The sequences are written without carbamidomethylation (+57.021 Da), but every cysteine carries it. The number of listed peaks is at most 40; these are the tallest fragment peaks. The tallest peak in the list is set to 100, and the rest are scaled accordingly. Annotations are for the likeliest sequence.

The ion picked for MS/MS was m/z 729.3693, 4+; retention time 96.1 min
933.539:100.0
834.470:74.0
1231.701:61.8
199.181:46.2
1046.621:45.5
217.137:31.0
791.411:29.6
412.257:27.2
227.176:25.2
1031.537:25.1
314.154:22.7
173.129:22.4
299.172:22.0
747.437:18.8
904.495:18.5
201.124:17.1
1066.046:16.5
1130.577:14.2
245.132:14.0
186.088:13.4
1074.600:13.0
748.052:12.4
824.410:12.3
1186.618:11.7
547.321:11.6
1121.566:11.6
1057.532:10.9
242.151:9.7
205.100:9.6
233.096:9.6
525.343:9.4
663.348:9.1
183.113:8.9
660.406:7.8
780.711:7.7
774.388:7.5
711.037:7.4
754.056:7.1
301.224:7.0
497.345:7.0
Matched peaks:
| m/z | ion |
|---|---|
| 173.129 | a2 |
| 183.113 | b2-H2O |
| 201.124 | b2 |
| 314.154 | b3-H2O |
| 663.348 | y5 |
| 774.388 | y6-NH3 |
| 791.411 | y6 |
| 904.495 | y7 |
| 1031.537 | y17++ |
| 1066.046 | y18-H3PO4++ |
| 1074.600 | y9 |
| 1186.618 | y10-NH3 |
Top candidate: VTMILQS[Phospho]PSFREELEGLIQEQMKK (90%)
Monoisotopic mass: 2913.4381 Da; Mass error: +3.4 ppm; Intensity explained: 24%; Backbone bonds with an ion: 6 of 23; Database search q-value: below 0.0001; Measured neutral mass: 2913.448 Da; Residues whose order the peaks leave open: V1-T2, M3-S7, P8-E15, G16-L17, E20-K24
Another precursor seems to contribute: LIGQIVSSITASLR, charge 2, m/z 729.44; its peaks: b2 227.176, b4 412.257, b5 525.343, y5 547.321, y6 660.406, y7 747.437, y8 834.470, y9 933.539, y10 1046.621, y12 1231.701

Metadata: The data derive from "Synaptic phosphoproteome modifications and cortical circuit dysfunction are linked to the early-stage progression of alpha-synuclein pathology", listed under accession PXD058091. This sample is of Mus musculus origin. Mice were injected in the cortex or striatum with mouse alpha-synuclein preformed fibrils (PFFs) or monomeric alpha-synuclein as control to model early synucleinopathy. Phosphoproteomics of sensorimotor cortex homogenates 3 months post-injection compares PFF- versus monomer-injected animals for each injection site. Recorded for this sample: strain: C57; material: sensorimotor cortex homogenate; treatment: monomeric alpha-synuclein (control); time: 3 months post-injection; extract: phosphopeptide enrichment (PolyMAC). Peptides were generated by digestion with trypsin. Fragmentation by HCD; spectra measured on Orbitrap Fusion Lumos.